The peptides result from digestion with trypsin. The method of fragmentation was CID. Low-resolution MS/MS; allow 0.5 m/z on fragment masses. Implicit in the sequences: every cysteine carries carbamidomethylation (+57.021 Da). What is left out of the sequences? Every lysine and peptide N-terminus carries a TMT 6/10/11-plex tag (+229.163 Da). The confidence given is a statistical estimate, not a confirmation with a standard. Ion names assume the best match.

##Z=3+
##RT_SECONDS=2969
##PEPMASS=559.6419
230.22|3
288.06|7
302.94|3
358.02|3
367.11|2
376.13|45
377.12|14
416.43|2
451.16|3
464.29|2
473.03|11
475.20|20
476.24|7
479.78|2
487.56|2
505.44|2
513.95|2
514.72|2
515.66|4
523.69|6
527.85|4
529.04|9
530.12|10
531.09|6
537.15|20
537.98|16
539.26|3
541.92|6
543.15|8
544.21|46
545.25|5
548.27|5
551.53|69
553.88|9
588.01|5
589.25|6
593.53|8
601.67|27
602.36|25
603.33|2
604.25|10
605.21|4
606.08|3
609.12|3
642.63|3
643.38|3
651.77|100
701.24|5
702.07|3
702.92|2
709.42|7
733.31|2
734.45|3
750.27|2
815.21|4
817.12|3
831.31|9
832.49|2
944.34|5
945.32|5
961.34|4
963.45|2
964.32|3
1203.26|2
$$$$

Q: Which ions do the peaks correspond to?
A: 376.13 y1, 475.20 y2, 604.25 y3, 733.31 y4, 367.11 y4^2, 529.04 b3, 701.24 b5, 815.21 b6, 944.34 b7, 473.03 b7^2, 537.15 b8^2, 601.67 b9^2, 651.77 b10^2, 553.88 parent-18^3, 377.12 y1 13C, 476.24 y2 13C, 605.21 y3 13C, 702.07 b5 13C

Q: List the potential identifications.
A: VAETANEEEVK
Certainty: highly likely, 85%
Close rivals: GVSMPNM(+15.99)LEPK - less likely, 10%

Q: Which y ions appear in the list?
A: y1, y2, y3 and y4.

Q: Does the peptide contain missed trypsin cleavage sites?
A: Missed cleavages: none.